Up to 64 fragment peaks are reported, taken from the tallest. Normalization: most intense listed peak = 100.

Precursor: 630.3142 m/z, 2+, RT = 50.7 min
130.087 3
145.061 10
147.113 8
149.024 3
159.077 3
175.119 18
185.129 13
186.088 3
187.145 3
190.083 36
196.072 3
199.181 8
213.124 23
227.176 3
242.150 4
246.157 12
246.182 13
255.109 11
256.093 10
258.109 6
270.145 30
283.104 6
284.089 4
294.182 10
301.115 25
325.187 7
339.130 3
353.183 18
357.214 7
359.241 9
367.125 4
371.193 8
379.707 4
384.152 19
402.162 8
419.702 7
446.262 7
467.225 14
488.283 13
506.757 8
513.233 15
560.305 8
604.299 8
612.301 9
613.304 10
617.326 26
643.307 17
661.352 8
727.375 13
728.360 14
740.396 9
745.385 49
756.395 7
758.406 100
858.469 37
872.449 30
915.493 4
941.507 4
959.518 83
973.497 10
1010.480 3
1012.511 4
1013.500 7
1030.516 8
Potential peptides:
  [+57.0215]-DQTLQEELAR: 60%
  D[+57.0215]QTLQEELAR: 10%
Too few site-determining ions to place the modification firmly.
Fragment matches for the leading candidate: a1 145.061, y1 175.119, internal-LA 185.129, internal-LQ 242.150, y2 246.157, internal-QE 258.109, b2-H2O 283.104, b2-NH3 284.089, b2 301.115, internal-LQE-H2O 353.183, y3 359.241, internal-LQE 371.193, b3-H2O 384.152, b3 402.162, y4 488.283, y5 617.326, b5 643.307, y6-H2O 727.375, y6-NH3 728.360, y6 745.385, y7 858.469, y8-H2O 941.507, y8 959.518

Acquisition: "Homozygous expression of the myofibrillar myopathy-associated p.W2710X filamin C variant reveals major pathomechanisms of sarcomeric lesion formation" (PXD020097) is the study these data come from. The sample comes from Mus musculus. Sample conditions: material: soleus muscle fiber sarcoplasm, laser-microdissected; extract: tryptic digest. enzyme=trypsin. The instrument used was Q Exactive.